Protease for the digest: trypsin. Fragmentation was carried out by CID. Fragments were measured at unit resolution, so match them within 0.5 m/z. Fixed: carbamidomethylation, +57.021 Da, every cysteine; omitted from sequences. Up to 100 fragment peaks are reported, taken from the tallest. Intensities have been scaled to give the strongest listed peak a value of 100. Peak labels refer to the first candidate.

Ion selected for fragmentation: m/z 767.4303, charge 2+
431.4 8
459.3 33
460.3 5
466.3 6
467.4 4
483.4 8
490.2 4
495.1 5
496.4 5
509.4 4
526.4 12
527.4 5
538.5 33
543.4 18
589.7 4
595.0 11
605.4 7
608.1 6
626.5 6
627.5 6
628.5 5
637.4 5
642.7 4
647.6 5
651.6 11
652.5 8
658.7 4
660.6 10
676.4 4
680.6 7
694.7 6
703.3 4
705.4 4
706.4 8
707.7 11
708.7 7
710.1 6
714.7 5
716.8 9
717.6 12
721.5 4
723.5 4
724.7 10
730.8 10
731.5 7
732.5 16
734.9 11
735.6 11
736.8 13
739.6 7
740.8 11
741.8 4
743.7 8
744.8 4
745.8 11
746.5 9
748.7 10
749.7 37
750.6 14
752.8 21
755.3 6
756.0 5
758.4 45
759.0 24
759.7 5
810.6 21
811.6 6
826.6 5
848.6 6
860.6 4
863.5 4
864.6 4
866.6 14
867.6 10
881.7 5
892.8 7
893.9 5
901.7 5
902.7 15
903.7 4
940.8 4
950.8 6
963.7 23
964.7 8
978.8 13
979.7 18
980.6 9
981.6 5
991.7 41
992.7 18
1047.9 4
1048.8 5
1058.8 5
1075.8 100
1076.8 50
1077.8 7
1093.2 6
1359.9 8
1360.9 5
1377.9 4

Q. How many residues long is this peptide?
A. The peptide has 16 residues.

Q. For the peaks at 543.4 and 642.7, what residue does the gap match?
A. The residue matching the gap of 99.3 is valine (V), residue mass 99.1.

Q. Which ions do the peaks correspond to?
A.
- y5, 543.4
- y6, 642.7
- y8, 810.6
- y9, 881.7
- y10, 978.8
- y11, 1075.8
- b5, 459.3
- b11, 991.7
- y5-NH3, 526.4
- y11-NH3, 1058.8
- b8-H2O, 706.4
- a5, 431.4
- y11 2+ or b6-H2O, 538.5
- prec-H2O 2+, 758.4
- b5 isotope, 460.3
- y5-NH3 isotope, 527.4
- y8 isotope, 811.6
- b11 isotope, 992.7
- y11 isotope, 1076.8

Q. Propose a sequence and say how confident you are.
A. SSGARPPAPAVPGLTR - near certain, 99%

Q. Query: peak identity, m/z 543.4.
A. The ion y5 accounts for m/z 543.4: the last 5 residues (PGLTR), charge 1+.